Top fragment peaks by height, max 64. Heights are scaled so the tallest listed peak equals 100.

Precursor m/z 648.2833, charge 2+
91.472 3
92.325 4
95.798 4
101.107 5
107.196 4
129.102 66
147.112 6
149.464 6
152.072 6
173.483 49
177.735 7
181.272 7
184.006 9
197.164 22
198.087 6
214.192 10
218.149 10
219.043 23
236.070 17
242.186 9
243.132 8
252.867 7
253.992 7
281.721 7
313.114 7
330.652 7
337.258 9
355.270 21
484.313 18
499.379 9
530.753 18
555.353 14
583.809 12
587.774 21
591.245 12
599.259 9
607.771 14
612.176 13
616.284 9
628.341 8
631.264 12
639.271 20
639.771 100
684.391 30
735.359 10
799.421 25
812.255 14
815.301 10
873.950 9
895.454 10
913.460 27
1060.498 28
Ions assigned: y2 +NC (236.070); y5 +DNM(ox) (612.176); y7 +AE (812.255); b2 +KL (242.186); b3 +I (355.270); b4 +E (484.313); b5 +A (555.353); b6 +E (684.391); b7 +D (799.421); b8 +N (913.460); b9 +M(ox) (1060.498); b9²⁺ (530.753); b10²⁺ +N (587.774); y2-NH3 (219.043); b3-H2O (337.258); b8-H2O (895.454); a1 (101.107); a2 (214.192); parent-CH4SO²⁺ (616.284); parent-NH3²⁺ (639.771); internal IE (243.132)
Best match: KLIEAEDNM(ox)NC [0.99]
Modifications: oxidation on M9 | Molecular formula: C51H86N14O21S2 | Calculated monoisotopic mass: 1294.5533 Da | Precursor error: -1.0 ppm | Bond coverage: 9 of 10 | Organism: Homo sapiens | Neutral mass: 1294.552 Da

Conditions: The sample is from Homo sapiens. Sample details: run type: fraction series; strain: SK-N-MC expressing HLA-A*02:01; material: cells; health: Ewing sarcoma; treatment: interferon gamma; dose: 100 IU/mL; time: 24 h; extract: HLA class I peptides (bb7.2 immunoprecipitation); fraction: 4. The peptides under study were measured in the absence of a protease digestion step. Note that the data were acquired on Orbitrap Fusion with HCD fragmentation.